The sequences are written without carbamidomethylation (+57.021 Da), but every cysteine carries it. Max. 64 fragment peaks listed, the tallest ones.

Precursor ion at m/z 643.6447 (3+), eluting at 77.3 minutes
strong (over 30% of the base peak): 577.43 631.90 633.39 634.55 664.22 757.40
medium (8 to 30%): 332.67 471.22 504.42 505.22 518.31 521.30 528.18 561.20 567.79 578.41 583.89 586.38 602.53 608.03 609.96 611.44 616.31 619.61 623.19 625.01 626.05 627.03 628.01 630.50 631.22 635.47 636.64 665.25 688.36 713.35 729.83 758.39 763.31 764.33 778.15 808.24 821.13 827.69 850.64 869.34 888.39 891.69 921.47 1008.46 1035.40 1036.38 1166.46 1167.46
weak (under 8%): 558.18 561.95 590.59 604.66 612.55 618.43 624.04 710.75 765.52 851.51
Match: IGSNVSSYINMVCDTLR
Confidence: 99%
Competing matches: n/a
Modifications: only the fixed ones
Formula: C80H133N23O28S2
Calculated monoisotopic mass: 1927.9132 Da
Matched intensity: 40%
Bond coverage: 8 of 16
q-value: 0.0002
Residues the ladder does not order: I1-V5, S7-Y8, D14-R17
Peak identities: 664.22 [y5+] | 332.67 [y5++] | 763.31 [y6+] | 1008.46 [y8+] | 561.20 [y9++] | 729.83 [y12++] | 471.22 [b5+] | 558.18 [b6+] | 808.24 [b8+] | 921.47 [b9+] | 1035.40 [b10+] | 518.31 [b10++] | 1166.46 [b11+] | 583.89 [b11++] | 633.39 [b12++] | 713.35 [b13++] | 665.25 [y5+ M+1] | 764.33 [y6+ M+1] | 1036.38 [b10+ M+1] | 1167.46 [b11+ M+1]

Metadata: Digested with trypsin. Fragmentation method: CID. MS2 resolution: low (0.5 m/z tolerance).